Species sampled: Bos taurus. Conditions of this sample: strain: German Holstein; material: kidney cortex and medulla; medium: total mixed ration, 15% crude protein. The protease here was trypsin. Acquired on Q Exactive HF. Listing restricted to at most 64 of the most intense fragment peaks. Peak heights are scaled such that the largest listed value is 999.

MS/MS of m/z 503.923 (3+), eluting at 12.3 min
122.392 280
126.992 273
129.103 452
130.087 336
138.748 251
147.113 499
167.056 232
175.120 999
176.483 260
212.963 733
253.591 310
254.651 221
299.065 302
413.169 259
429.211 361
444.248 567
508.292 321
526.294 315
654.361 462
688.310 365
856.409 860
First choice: KAQPTQPADEPAEK [very likely, 90%]
Elemental formula: C64H104N18O24
Monoisotopic mass: 1508.7471 Da
Matched intensity: 54%
Backbone bonds with an ion: 5 of 13
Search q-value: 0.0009
Residues the ladder does not order: K1-T5, P7-A8, D9-E10, P11-E13
Interpreted peaks: 147.113 is y1 | 444.248 is y4 | 688.310 is y6 | 856.409 is y8 | 526.294 is b5 | 654.361 is b6 | 129.103 is y1-H2O | 130.087 is y1-NH3 | 508.292 is b5-H2O | 254.651 is b5-H2O++ | 413.169 is internal PADE